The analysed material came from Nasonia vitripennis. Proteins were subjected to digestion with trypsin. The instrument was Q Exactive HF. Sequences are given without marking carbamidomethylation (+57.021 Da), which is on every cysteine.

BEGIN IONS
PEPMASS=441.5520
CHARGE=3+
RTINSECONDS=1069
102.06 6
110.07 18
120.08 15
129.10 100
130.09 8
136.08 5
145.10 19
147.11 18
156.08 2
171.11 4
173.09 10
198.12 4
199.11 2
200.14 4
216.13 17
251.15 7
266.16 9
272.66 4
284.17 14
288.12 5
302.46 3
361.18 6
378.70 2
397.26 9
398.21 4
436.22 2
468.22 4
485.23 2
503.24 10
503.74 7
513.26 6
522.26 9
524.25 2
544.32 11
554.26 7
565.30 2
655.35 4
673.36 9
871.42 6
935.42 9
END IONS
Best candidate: SKTADM(ox)EFLHK (prob. 99%)
Precursor error: +0.4 ppm
Backbone bonds with an ion: 9 of 10
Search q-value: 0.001
Observed mass: 1321.634 Da
Peptide ends: one end was not made by the enzyme
Ions assigned: 102.06 (imm. E), 110.07 (imm. H), 120.08 (imm. F), 129.10 (y1-H2O), 130.09 (y1-NH3), 145.10 (internal TA-CO), 147.11 (y1), 173.09 (internal TA), 198.12 (b2-H2O), 199.11 (b2-NH3), 216.13 (b2), 251.15 (internal LH), 266.16 (y2-H2O), 272.66 (y4++), 284.17 (y2), 288.12 (internal TAD), 397.26 (y3), 398.21 (internal FLH), 436.22 (y7-CH4SO++), 468.22 (y7++), 485.23 (b5-H2O), 503.24 (b5), 503.74 (y8++), 522.26 (y9-CH4SO++), 544.32 (y4), 554.26 (y9++), 655.35 (y5-H2O), 673.36 (y5), 871.42 (y7-CH4SO), 935.42 (y7)